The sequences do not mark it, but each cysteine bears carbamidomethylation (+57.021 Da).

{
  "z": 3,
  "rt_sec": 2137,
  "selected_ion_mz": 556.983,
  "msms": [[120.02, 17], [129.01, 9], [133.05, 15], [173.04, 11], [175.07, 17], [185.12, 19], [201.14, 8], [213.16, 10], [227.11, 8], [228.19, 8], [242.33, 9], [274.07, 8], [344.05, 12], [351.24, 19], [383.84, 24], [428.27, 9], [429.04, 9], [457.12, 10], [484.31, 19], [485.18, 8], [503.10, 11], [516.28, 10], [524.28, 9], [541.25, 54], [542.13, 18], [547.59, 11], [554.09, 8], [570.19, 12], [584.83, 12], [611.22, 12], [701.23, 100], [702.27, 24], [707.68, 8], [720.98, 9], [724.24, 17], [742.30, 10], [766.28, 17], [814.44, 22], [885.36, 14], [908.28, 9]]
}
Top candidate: LVEDLLTAICGPLVR (99%)
Modified residues: only the fixed ones
Formula: C74H129N19O22S
Monoisotopic mass: 1667.9280 Da
Matched intensity: 62%
Backbone bonds with an ion: 10 of 14
Fragment ions: y6 at 701.23; y5 at 541.25; y6 isotope at 702.27; b7-H2O^2+ at 383.84; y7 at 814.44; y4 at 484.31; y6^2+ at 351.24; a2 at 185.12; y5 isotope at 542.13; y1 at 175.07; y8 at 885.36; b5 at 570.19; b4 at 457.12; b2 at 213.16; b8^2+ at 428.27; y5-NH3 at 524.28; y2 at 274.07; y4 isotope at 485.18

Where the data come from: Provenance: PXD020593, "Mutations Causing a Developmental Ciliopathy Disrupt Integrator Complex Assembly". The study's record names Drosophila melanogaster and Homo sapiens. Experimental condition: strain: S2. The peptides result from digestion with trypsin. Tandem mass spectra were obtained on Orbitrap Fusion. Low-resolution MS/MS; allow 0.5 m/z on fragment masses.